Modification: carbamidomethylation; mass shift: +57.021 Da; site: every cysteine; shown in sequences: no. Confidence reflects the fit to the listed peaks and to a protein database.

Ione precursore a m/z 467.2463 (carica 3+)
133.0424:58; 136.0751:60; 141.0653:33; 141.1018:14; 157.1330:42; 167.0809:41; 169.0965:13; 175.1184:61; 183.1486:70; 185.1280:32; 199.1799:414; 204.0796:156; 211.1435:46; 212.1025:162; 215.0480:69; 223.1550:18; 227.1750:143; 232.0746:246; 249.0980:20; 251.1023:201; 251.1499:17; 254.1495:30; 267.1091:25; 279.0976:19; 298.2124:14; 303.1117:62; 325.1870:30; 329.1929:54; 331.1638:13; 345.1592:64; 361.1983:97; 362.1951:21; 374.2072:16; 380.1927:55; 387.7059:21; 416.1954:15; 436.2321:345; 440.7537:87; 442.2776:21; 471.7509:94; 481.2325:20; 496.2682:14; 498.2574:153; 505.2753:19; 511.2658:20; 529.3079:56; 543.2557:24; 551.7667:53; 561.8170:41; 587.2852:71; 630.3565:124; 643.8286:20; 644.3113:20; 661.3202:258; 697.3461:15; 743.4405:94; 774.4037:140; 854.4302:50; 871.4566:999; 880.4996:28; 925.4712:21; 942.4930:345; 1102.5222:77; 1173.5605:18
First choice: ILACAPLYHWR 99%
Modifications: only the fixed ones; Calculated monoisotopic mass: 1398.7231 Da; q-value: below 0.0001; Protein: Integrin alpha-V (ITGAV, P06756); Location: 135-145; Neutral mass: 1398.717 Da
Ions assigned: 175.1184: y1, 361.1983: y2, 498.2574: y3, 661.3202: y4, 331.1638: y4++, 774.4037: y5, 387.7059: y5++, 871.4566: y6, 436.2321: y6++, 942.4930: y7, 471.7509: y7++, 1102.5222: y8, 551.7667: y8++, 1173.5605: y9, 587.2852: y9++, 643.8286: y10++, 227.1750: b2, 298.2124: b3, 481.2325: y3-NH3, 854.4302: y6-NH3, 925.4712: y7-NH3, 543.2557: y8-NH3++, 511.2658: b5-H2O, 199.1799: a2, 141.1018: internal-AP-CO, 157.1330: internal-LA-CO, 169.0965: internal-AP, 183.1486: internal-PL-CO, 185.1280: internal-LA, 204.0796: internal-AC-CO, 211.1435: internal-PL, 232.0746: internal-AC, 303.1117: internal-ACA, 345.1592: internal-LAC, 374.2072: internal-PLY, 416.1954: internal-LACA, 697.3461: internal-PLYHW, 133.0424: C(cam) immonium, 136.0751: Y immonium

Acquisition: The sample material stems from Homo sapiens. Sample conditions: material: retinal pigment epithelium, organelle-enriched fraction; clinical group: early AMD (Minnesota Grading System stage 2). Proteins were subjected to digestion with trypsin. Mass spectrometer used: Orbitrap Fusion Lumos.